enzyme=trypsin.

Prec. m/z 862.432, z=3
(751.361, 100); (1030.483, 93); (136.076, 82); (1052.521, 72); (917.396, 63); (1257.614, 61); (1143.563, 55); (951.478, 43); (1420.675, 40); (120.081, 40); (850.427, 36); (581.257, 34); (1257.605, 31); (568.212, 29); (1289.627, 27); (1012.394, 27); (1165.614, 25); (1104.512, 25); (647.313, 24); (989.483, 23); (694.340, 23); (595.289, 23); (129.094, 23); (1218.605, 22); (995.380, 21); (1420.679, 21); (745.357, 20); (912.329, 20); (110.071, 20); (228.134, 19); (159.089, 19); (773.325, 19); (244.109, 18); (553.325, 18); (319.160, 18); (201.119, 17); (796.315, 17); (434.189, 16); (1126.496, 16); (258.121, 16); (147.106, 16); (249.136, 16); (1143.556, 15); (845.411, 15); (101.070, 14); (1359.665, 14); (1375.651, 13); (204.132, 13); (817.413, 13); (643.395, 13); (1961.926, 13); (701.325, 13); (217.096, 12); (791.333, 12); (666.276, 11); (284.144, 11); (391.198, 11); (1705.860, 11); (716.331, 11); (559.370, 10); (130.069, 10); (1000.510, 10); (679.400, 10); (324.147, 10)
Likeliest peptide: LSFTHDTDILNYLTTVGLFDDGK (prob. 0.99)
Modifications: none; Formula: C117H177N27O39; Calculated monoisotopic mass: 2584.2697 Da; Matched intensity: 55%; Backbone bonds with an ion: 16 of 22; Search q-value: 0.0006; Observed mass: 2584.274 Da; Termini: one end was not made by the enzyme; Order not fixed by the main ion series: L1-H5, T7-D8, G22-K23
Fragment ions:
(751.361, 100) [y7]; (1030.483, 93) [b9]; (136.076, 82) [immonium Y]; (1052.521, 72) [y10]; (917.396, 63) [b8]; (1257.614, 61) [b11]; (1143.563, 55) [b10]; (951.478, 43) [y9]; (1420.675, 40) [b12]; (120.081, 40) [immonium F]; (850.427, 36) [y8]; (581.257, 34) [y5]; (1257.605, 31) [?]; (568.212, 29) [?]; (1289.627, 27) [?]; (1012.394, 27) [?]; (1165.614, 25) [y11]; (1104.512, 25) [?]; (647.313, 24) [?]; (989.483, 23) [?]; (694.340, 23) [y6]; (595.289, 23) [?]; (129.094, 23) [?]; (1218.605, 22) [?]; (995.380, 21) [?]; (1420.679, 21) [?]; (745.357, 20) [?]; (912.329, 20) [?]; (110.071, 20) [immonium H]; (228.134, 19) [internal LN]; (159.089, 19) [?]; (773.325, 19) [?]; (244.109, 18) [?]; (553.325, 18) [?]; (319.160, 18) [y3]; (201.119, 17) [?]; (796.315, 17) [?]; (434.189, 16) [y4]; (1126.496, 16) [?]; (258.121, 16) [?]; (147.106, 16) [?]; (249.136, 16) [?]; (1143.556, 15) [?]; (845.411, 15) [?]; (101.070, 14) [?]; (1359.665, 14) [?]; (1375.651, 13) [?]; (204.132, 13) [y2]; (817.413, 13) [?]; (643.395, 13) [?]; (1961.926, 13) [?]; (701.325, 13) [b6]; (217.096, 12) [?]; (791.333, 12) [?]; (666.276, 11) [?]; (284.144, 11) [?]; (391.198, 11) [internal LNY]; (1705.860, 11) [?]; (716.331, 11) [?]; (559.370, 10) [?]; (130.069, 10) [?]; (1000.510, 10) [y18++]; (679.400, 10) [?]; (324.147, 10) [?]